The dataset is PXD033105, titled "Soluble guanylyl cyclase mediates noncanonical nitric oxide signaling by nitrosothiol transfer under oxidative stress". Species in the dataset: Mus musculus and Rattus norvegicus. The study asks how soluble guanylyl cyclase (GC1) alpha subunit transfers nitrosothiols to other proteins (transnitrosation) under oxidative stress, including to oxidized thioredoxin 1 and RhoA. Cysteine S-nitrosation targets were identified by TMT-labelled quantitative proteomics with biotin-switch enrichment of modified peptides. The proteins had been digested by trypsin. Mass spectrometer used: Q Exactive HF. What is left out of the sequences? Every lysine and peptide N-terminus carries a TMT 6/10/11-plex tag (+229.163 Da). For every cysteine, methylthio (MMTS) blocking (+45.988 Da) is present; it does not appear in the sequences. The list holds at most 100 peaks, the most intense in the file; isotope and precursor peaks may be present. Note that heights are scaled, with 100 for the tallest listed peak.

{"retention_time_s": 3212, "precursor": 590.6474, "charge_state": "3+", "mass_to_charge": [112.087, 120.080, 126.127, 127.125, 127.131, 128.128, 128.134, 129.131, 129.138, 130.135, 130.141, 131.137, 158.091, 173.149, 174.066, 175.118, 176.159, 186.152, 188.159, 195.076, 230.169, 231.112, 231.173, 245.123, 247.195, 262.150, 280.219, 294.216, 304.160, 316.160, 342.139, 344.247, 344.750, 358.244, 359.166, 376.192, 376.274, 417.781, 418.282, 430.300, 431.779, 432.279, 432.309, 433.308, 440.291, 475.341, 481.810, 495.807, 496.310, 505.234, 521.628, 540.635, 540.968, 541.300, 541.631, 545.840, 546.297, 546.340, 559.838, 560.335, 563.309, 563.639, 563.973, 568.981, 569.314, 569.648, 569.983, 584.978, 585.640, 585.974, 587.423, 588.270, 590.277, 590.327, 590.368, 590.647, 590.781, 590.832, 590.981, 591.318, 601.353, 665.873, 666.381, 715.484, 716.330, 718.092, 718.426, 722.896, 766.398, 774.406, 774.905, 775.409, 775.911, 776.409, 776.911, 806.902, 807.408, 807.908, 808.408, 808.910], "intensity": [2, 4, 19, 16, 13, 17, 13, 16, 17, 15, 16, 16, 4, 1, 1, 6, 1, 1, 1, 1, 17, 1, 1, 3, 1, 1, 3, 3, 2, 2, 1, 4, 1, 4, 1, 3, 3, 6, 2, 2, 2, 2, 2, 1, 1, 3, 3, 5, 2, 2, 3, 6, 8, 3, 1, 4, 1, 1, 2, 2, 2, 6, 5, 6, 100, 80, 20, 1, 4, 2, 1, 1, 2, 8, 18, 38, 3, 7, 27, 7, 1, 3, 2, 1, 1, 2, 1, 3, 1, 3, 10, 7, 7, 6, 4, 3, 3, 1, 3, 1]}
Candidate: KQFQQM(ox)ENSR (prob. 0.99)
Modified residues: oxidation on M6 | Elemental formula: C69[13C]8H126N20[15N]2O23S | Precursor error: -5.2 ppm | Matched intensity: 72% | Backbone bonds with an ion: 9 of 9 | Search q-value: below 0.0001 | Neutral mass: 1768.920 Da | Order not fixed by the main ion series: none
Peak annotations:
imm(R-NH3)	112.087
imm(F)	120.080
reporter	126.127
reporter	127.125
reporter	127.131
reporter	128.128
reporter	128.134
reporter	129.131
reporter	129.138
reporter	130.135
reporter	130.141
reporter	131.137
y1-NH3	158.091
y1	175.118
intact tag	230.169
intact tag iso1	231.173
y2-NH3	245.123
y2	262.150
b1 2+	294.216
b2 2+	358.244
y3-NH3	359.166
y3	376.192
b3 2+	431.779
b3 2+ iso1	432.279
b4 2+	495.807
b4 2+ iso1	496.310
y4	505.234
b5 2+	559.838
b5 2+ iso1	560.335
precursor-CH4SO 3+	569.314
precursor-CH4SO 3+ iso1	569.648
precursor-CH4SO 3+ iso2	569.983
b1	587.423
y5-CH4SO	588.270
precursor 3+	590.647
precursor 3+ iso1	590.981
precursor 3+ iso2	591.318
b2	715.484
y6-CH4SO	716.330